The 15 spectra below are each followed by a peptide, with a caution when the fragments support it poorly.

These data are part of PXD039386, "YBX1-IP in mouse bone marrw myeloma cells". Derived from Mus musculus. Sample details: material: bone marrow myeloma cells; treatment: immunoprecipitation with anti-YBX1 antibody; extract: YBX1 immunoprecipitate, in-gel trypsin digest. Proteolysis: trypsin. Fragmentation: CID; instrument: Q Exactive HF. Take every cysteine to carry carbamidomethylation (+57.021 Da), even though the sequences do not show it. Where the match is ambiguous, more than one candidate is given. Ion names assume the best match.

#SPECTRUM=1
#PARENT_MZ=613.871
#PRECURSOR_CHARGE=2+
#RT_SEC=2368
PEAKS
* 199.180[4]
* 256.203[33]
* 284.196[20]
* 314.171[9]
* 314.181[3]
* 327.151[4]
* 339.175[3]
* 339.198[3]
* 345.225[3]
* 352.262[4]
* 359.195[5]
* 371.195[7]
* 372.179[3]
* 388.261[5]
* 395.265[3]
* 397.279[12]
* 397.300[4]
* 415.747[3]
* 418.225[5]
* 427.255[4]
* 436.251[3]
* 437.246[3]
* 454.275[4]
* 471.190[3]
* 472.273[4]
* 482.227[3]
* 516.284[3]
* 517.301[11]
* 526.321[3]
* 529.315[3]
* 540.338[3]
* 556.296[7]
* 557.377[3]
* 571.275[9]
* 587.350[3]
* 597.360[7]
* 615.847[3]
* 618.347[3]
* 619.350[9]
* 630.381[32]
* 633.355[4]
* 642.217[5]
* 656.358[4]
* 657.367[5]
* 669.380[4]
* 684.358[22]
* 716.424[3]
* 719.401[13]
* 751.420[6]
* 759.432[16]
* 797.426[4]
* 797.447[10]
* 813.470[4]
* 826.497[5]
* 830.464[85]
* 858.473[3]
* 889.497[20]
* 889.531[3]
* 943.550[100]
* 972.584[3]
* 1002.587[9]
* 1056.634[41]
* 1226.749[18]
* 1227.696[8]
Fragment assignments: nothing assigned
Suggested sequence: unassigned

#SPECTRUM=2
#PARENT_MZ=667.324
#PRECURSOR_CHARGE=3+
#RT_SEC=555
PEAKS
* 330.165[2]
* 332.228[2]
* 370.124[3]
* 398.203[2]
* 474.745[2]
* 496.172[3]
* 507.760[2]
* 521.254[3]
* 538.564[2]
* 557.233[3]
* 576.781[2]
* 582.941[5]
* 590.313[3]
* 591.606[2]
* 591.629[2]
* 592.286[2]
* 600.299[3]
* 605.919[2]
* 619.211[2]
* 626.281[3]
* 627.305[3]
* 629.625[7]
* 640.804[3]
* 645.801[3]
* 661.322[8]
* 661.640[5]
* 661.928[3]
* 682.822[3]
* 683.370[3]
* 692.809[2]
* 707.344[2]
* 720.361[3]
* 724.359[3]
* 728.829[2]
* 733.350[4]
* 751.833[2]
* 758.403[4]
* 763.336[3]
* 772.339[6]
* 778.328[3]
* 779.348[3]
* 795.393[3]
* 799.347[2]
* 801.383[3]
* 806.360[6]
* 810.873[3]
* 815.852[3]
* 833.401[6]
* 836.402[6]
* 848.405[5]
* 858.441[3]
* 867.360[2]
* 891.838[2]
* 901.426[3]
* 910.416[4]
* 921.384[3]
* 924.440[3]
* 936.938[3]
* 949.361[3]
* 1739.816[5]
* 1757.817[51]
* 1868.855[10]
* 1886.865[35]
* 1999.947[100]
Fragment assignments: 330.165 = b(3), 332.228 = y(3), 474.745 = b(8)-H2O(2+), 576.781 = b(10)(2+), 590.313 = y(5), 629.625 = y(16)(3+), 661.322 = parent-H2O(3+), 661.640 = parent-NH3(3+), 779.348 = y(13)(2+), 848.405 = y(7), 1739.816 = y(15)-H2O, 1757.817 = y(15), 1868.855 = y(16)-H2O, 1886.865 = y(16), 1999.947 = parent
Suggested sequence: IESLEHEKADEEEEGKK
Posterior probability: 90%
PTMs: none
Bonds covered: 7 of 16
Protein: Protein phosphatase 1 regulatory subunit 12A (Ppp1r12a, Q9DBR7)

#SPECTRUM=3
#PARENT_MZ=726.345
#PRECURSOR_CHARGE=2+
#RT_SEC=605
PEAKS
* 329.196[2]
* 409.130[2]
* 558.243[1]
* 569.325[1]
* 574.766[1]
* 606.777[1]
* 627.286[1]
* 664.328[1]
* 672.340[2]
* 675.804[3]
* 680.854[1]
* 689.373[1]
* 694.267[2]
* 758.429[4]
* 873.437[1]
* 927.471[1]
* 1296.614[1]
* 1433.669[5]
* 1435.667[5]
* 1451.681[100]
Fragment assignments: 329.196 = y(3), 409.130 = b(3), 569.325 = y(5)-NH3, 694.267 = b(6), 758.429 = y(7), 873.437 = y(8), 927.471 = y(9)-NH3, 1451.681 = parent
Suggested sequence: (pyro)-QHCVADTATRPGR
Posterior probability: 90%
PTMs: cyclisation to pyroglutamate on the N-terminus
Bonds covered: 4 of 12
Protein: Prolyl 3-hydroxylase 3 (P3h3, Q8CG70)

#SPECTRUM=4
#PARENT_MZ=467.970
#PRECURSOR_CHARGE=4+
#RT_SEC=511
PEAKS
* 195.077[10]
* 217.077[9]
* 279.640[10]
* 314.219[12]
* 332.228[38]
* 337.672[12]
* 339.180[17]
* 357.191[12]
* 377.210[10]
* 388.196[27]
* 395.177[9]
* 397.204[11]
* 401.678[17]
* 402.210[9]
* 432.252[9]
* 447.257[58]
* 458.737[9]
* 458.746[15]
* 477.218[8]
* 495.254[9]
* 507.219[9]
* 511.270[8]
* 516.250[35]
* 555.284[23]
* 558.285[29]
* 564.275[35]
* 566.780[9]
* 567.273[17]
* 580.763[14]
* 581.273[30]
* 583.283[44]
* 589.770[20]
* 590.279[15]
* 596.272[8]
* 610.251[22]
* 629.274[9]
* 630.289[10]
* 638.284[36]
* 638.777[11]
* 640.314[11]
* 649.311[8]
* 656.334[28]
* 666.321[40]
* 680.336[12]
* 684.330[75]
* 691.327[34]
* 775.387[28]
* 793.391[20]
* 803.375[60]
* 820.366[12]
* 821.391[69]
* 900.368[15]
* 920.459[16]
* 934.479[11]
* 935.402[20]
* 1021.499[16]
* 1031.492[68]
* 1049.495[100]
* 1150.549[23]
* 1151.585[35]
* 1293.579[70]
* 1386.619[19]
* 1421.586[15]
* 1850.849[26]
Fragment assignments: 314.219 = y(3)-H2O, 332.228 = y(3), 339.180 = b(3)-H2O, 357.191 = b(3), 401.678 = y(7)-H2O(2+), 447.257 = y(4), 458.737 = b(8)-H2O(2+), 516.250 = b(9)-H2O(2+), 558.285 = y(5)-H2O, 580.763 = b(10)-H2O(2+), 581.273 = b(10)-NH3(2+), 583.283 = b(5), 589.770 = b(10)(2+), 638.284 = b(11)-H2O(2+), 638.777 = b(11)-NH3(2+), 656.334 = a(6), 666.321 = b(6)-H2O, 684.330 = b(6), 691.327 = y(6), 803.375 = b(7)-H2O, 820.366 = y(7), 821.391 = b(7), 934.479 = b(8), 935.402 = y(8), 1031.492 = b(9)-H2O, 1049.495 = b(9), 1293.579 = b(11)
Suggested sequence: EARPETHLDEDEDGKK
Posterior probability: 99%
PTMs: none
Bonds covered: 10 of 15
Protein: DNA (cytosine-5)-methyltransferase 1 (Dnmt1, P13864)

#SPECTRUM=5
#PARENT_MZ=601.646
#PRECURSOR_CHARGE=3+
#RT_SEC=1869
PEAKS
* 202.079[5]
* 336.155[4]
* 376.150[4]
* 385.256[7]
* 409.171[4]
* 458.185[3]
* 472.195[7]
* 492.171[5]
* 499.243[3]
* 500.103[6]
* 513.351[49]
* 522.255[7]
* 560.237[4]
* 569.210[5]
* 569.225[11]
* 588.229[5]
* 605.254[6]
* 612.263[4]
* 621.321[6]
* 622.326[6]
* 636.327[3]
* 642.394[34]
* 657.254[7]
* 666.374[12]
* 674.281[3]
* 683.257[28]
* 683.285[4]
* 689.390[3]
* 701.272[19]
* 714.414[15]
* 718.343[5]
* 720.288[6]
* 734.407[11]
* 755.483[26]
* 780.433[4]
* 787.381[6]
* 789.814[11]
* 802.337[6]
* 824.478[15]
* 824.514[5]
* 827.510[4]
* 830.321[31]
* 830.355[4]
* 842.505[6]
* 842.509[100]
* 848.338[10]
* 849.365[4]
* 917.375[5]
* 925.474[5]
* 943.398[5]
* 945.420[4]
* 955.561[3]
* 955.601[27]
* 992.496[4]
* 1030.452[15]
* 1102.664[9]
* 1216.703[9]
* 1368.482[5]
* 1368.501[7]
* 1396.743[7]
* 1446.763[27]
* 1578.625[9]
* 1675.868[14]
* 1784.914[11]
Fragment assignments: 458.185 = internal LDDN, 472.195 = b(4), 492.171 = internal DDNF, 513.351 = y(4), 569.225 = b(5)-H2O, 642.394 = y(5), 666.374 = y(11)(2+), 683.257 = b(6)-H2O, 701.272 = b(6), 755.483 = y(6), 780.433 = y(13)(2+), 824.514 = y(7)-H2O, 830.321 = b(7)-H2O, 842.509 = y(7), 848.338 = b(7), 943.398 = b(8)-H2O, 955.601 = y(8), 1030.452 = b(9)-H2O, 1102.664 = y(9), 1216.703 = y(10), 1446.763 = y(12)
Suggested sequence: QDLDDNFISLEPLRK
Posterior probability: 99%
PTMs: none
Bonds covered: 10 of 14
Protein: Antiviral innate immune response effector IFIT1 (Ifit1, Q64282)

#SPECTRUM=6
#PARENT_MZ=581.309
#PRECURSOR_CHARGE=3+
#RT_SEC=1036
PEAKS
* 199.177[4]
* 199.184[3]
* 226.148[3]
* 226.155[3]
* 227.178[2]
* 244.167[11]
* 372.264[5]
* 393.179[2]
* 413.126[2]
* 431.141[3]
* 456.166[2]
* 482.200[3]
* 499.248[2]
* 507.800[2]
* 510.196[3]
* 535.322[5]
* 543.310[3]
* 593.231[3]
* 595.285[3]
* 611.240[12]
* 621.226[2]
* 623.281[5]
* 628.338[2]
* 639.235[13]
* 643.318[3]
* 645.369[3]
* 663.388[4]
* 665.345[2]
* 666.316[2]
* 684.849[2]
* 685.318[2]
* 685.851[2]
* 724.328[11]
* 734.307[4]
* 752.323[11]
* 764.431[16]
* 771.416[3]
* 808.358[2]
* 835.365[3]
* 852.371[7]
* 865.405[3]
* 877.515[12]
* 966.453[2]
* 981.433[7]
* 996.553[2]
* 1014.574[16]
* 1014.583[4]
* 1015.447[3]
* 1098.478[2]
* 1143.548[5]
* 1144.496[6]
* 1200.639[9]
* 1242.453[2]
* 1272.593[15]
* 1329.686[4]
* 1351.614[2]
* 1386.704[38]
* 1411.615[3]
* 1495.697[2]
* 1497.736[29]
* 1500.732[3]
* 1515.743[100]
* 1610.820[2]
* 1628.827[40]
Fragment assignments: 199.177 = a(2), 226.155 = y(2)-H2O, 227.178 = b(2), 244.167 = y(2), 372.264 = y(3), 393.179 = internal TQY, 431.141 = internal EGED, 535.322 = y(4), 543.310 = y(9)(2+), 663.388 = y(5), 665.345 = y(11)(2+), 684.849 = y(12)-H2O(2+), 764.431 = y(6), 865.405 = b(8), 877.515 = y(7), 996.553 = y(8)-H2O, 1014.574 = y(8), 1200.639 = y(10), 1329.686 = y(11), 1386.704 = y(12), 1497.736 = y(13)-H2O, 1515.743 = y(13), 1610.820 = y(14)-H2O, 1628.827 = y(14)
Suggested sequence: LLEGEDAHLTQYKPK
Posterior probability: 99%
PTMs: none
Bonds covered: 13 of 14
Protein: Keratin, type I cytoskeletal 17 (Krt17, Q9QWL7)

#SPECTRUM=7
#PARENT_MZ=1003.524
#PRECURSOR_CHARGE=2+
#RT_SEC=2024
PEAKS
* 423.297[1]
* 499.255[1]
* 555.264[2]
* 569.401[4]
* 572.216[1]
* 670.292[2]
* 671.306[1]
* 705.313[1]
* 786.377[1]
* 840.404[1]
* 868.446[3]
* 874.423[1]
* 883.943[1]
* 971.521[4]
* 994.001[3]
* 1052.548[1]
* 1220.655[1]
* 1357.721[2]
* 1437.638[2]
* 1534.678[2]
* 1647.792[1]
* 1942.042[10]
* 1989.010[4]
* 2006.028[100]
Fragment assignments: 569.401 = y(5), 786.377 = b(7), 971.521 = parent-CH4SO(2+), 1220.655 = y(10), 1357.721 = y(11), 1437.638 = b(12), 1534.678 = b(13), 1647.792 = b(14), 2006.028 = parent
Suggested sequence: ASITFEHM(ox)FEEVPIVIK
Posterior probability: 90%
PTMs: oxidation on M8
Bonds covered: 5 of 16
Protein: Eukaryotic translation initiation factor 3 subunit H (Eif3h, Q91WK2)

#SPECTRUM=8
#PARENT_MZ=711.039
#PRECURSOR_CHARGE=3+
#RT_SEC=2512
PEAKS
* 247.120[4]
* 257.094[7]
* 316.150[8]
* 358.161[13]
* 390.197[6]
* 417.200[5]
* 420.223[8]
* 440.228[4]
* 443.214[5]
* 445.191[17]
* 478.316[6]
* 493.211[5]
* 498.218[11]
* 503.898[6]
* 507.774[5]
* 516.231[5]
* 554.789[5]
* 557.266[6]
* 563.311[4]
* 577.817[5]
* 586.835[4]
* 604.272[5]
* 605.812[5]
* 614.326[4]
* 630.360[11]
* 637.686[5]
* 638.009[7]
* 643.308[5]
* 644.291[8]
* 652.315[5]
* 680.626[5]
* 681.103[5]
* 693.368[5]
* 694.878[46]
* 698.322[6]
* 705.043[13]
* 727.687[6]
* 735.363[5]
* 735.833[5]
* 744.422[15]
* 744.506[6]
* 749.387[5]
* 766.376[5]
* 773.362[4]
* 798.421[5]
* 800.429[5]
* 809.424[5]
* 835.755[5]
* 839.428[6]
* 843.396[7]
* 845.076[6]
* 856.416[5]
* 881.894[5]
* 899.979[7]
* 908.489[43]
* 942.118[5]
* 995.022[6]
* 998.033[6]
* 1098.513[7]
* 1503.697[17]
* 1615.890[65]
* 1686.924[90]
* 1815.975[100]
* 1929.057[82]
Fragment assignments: 316.150 = b(3), 358.161 = internal DLE, 417.200 = a(4), 420.223 = y(3), 445.191 = b(4), 498.218 = b(5)-H2O, 516.231 = b(5), 586.835 = y(9)(2+), 605.812 = b(11)-H2O(2+), 630.360 = y(10)(2+), 644.291 = b(6), 694.878 = y(11)(2+), 705.043 = parent-H2O(3+), 744.422 = y(12)(2+), 899.979 = y(15)-NH3(2+), 908.489 = y(15)(2+), 1615.890 = y(13), 1686.924 = y(14), 1815.975 = y(15), 1929.057 = y(16)
Suggested sequence: SDLEAQVESLRQELLCLK
Posterior probability: 99%
PTMs: only the fixed ones
Bonds covered: 9 of 17
Protein: Keratin, type I cuticular Ha3-II (Krt33b, Q61897)

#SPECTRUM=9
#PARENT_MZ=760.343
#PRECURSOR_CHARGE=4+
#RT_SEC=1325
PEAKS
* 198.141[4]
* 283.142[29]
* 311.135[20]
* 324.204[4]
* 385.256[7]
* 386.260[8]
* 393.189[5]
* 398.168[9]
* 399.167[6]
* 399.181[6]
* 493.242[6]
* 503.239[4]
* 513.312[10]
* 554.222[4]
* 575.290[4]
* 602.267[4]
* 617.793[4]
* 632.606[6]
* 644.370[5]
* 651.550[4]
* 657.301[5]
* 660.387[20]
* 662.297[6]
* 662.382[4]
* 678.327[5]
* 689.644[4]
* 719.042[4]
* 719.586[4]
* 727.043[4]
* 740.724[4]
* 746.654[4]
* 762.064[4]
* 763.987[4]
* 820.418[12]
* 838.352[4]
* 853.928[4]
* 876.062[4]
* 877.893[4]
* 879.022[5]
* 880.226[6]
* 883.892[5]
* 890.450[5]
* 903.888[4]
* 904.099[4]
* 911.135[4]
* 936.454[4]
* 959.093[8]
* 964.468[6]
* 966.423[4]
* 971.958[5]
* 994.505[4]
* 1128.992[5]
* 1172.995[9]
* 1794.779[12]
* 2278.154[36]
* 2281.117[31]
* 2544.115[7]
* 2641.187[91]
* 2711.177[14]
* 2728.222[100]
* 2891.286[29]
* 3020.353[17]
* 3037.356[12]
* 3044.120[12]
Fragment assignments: 283.142 = a(2), 311.135 = b(2), 385.256 = y(3), 398.168 = b(3), 513.312 = y(4), 660.387 = y(5), 820.418 = y(6), 2544.115 = y(22), 2641.187 = y(23), 2711.177 = y(24)-NH3, 2728.222 = y(24), 2891.286 = y(25)
Suggested sequence: FYSPGTCHLGSSLHSGCQQNCFQPIR
Posterior probability: 90%
PTMs: only the fixed ones
Bonds covered: 8 of 25
Protein: Keratin-associated protein (Krtap13-1, Q8K198)

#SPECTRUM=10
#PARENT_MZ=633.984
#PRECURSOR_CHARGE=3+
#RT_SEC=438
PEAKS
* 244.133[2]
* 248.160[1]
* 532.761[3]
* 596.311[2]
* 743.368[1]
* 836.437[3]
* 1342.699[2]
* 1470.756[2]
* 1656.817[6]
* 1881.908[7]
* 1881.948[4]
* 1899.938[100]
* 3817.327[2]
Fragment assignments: 244.133 = b(2), 248.160 = y(2), 532.761 = b(10)(2+), 743.368 = b(7), 836.437 = y(8), 1342.699 = y(13), 1470.756 = y(14), 1656.817 = y(16), 1899.938 = parent
Suggested sequence: DKGEQGKPSHSETSLATK
Posterior probability: 90%
PTMs: none
Bonds covered: 6 of 17
Protein: Nuclear speckle splicing regulatory protein 1 (Nsrp1, Q5NCR9)

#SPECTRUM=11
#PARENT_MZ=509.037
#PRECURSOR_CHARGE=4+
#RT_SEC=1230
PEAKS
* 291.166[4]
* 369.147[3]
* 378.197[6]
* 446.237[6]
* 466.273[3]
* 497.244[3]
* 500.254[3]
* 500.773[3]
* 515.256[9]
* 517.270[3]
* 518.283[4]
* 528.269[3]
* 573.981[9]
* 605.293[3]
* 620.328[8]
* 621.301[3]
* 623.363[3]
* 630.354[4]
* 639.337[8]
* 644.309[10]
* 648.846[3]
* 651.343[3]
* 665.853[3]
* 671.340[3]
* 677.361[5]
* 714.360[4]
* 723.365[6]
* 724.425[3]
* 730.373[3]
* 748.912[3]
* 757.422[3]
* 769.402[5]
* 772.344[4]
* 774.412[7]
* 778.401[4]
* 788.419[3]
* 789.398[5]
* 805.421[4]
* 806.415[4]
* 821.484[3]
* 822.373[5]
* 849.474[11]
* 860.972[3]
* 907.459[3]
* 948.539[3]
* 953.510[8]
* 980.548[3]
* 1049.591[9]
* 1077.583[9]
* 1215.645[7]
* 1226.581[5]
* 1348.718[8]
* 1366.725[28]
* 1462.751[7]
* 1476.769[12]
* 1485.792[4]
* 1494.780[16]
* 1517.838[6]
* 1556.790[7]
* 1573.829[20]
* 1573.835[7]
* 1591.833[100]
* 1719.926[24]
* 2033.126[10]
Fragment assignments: 291.166 = y(3), 378.197 = y(4), 497.244 = y(5)-H2O, 515.256 = y(5), 573.981 = y(15)(3+), 639.337 = y(11)-H2O(2+), 953.510 = y(9), 1348.718 = y(12)-H2O, 1366.725 = y(12), 1476.769 = y(13)-H2O, 1494.780 = y(13), 1573.829 = y(14)-H2O, 1591.833 = y(14), 1719.926 = y(15), 2033.126 = parent
Suggested sequence: SILKPQAWRPLVEHSGSK
Posterior probability: 99%
PTMs: none
Bonds covered: 8 of 17
Protein: Supervillin (Svil, Q8K4L3)

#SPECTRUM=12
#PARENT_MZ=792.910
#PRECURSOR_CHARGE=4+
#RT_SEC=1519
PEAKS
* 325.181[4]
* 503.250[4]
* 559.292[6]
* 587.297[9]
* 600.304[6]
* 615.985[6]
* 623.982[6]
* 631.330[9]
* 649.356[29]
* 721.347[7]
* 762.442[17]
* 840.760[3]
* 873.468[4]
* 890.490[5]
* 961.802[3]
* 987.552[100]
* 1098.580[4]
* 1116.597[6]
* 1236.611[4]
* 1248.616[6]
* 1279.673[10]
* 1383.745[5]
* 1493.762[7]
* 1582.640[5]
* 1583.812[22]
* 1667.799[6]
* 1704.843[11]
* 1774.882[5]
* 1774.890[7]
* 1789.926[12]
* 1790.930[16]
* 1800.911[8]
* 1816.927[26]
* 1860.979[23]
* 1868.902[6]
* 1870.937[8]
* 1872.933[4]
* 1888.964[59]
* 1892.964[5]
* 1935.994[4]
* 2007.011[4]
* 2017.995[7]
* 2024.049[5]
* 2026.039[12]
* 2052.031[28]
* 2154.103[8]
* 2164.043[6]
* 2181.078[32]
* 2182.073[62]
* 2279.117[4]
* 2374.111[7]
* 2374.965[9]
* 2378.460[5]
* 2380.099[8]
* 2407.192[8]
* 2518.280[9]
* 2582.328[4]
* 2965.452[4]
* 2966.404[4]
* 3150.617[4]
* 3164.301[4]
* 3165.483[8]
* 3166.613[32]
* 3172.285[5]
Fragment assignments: 325.181 = y(5)(2+), 503.250 = internal PYIE, 559.292 = internal PNLAY, 587.297 = b(6), 631.330 = y(10)-H2O(2+), 649.356 = y(5), 762.442 = y(6), 840.760 = b(23)(3+), 873.468 = y(7)-NH3, 987.552 = y(8), 1098.580 = y(9)-H2O, 1116.597 = y(9), 1800.911 = b(17)-H2O, 1872.933 = b(18)-NH3, 2164.043 = b(20)-H2O, 2182.073 = b(20), 2279.117 = b(21), 2407.192 = b(22), 2582.328 = y(22)
Suggested sequence: (pyro)-QPALGHPGQRPDKEPNLAYEPQLPYIEK
Posterior probability: 90%
PTMs: cyclisation to pyroglutamate on the N-terminus
Bonds covered: 6 of 27
Protein: Tight junction protein 1 (Tjp1, P39447)

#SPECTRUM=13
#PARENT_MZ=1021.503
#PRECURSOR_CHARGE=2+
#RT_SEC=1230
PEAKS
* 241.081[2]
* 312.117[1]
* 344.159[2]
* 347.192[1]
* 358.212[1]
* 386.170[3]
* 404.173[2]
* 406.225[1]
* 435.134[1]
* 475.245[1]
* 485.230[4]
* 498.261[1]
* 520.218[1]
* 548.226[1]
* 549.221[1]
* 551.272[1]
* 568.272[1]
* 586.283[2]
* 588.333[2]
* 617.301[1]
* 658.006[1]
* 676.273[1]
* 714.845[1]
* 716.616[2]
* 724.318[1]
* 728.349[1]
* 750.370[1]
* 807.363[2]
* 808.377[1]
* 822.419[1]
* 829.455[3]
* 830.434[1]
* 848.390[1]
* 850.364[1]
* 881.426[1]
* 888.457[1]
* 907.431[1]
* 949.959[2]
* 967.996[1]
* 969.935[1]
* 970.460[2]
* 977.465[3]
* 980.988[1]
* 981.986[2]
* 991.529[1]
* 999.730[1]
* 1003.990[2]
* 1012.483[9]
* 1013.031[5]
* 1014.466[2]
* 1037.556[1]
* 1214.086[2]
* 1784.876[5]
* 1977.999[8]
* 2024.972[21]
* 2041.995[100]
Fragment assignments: 241.081 = b(2)-NH3, 386.170 = b(3), 485.230 = b(4), 568.272 = b(5)-H2O, 586.283 = b(5), 807.363 = y(6), 977.465 = y(8), 1012.483 = parent-H2O(2+), 1784.876 = y(16), 2041.995 = parent
Suggested sequence: QEQVTTAVAHAVEQQM(ox)QK
Posterior probability: 90%
PTMs: oxidation on M16
Bonds covered: 6 of 17
Protein: Calcium homeostasis endoplasmic reticulum protein (Cherp, Q8CGZ0)

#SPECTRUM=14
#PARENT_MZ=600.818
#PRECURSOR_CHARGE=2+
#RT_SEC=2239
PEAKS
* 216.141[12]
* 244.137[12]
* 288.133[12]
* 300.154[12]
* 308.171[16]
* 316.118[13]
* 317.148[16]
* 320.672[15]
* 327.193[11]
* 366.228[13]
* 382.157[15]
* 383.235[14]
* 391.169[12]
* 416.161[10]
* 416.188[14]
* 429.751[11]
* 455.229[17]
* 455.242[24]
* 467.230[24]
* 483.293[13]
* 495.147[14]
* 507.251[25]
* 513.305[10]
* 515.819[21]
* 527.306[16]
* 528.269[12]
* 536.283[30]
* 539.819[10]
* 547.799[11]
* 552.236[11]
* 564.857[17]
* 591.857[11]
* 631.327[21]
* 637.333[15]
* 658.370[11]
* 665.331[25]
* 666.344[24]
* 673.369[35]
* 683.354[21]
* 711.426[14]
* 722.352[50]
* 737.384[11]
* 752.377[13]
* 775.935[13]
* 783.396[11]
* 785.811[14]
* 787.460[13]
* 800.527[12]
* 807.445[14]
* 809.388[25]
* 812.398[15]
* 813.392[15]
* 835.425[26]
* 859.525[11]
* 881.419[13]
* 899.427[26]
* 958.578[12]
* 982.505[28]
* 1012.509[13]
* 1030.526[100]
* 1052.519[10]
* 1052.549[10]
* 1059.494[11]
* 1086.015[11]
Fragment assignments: nothing assigned
Suggested sequence: unidentified

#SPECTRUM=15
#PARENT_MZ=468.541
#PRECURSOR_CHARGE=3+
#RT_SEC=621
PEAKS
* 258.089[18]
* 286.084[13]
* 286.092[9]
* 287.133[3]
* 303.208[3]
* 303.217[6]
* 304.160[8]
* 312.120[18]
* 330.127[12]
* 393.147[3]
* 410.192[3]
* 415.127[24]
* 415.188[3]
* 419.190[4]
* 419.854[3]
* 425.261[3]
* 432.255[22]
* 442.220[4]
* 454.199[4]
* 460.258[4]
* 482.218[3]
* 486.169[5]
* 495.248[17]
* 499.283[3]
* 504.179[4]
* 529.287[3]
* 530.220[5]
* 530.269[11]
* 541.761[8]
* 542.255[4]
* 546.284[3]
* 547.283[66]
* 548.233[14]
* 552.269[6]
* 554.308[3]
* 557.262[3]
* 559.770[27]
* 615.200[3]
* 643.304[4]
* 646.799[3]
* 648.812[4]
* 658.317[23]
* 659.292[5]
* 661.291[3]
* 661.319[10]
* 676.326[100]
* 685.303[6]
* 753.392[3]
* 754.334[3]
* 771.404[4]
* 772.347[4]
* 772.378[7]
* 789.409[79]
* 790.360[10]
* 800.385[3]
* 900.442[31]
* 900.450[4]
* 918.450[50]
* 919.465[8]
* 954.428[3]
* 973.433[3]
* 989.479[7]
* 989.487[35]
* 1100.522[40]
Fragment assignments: nothing assigned
Suggested sequence: no confident match